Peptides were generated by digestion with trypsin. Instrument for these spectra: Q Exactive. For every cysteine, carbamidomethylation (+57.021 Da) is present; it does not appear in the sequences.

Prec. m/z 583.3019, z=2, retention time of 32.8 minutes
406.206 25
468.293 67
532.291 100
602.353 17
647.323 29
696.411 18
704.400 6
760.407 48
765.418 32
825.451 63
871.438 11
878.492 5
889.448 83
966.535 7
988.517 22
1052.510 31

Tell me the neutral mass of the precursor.
(m/z − 1.00728) × 2 = 1164.589 Da.

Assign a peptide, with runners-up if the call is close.
1) IYEIDPM(ox)LR, probability 0.99

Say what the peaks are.
y4-CH4SO 468.293
y4 532.291
y5 647.323
y6-CH4SO 696.411
y6 760.407
y7-CH4SO 825.451
y7-H2O 871.438
y7 889.448
y8-CH4SO 988.517
y8 1052.510

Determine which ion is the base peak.
Identity of m/z 532.291: y4 - the last 4 residues (PMLR), charge 1+.

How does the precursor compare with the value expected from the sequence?
Calculated m/z: 583.2997; error: +3.7 ppm.

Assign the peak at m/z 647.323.
m/z 647.323 is labelled y5, which refers to the last 5 residues (DPMLR), charge 1+.

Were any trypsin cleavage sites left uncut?
No.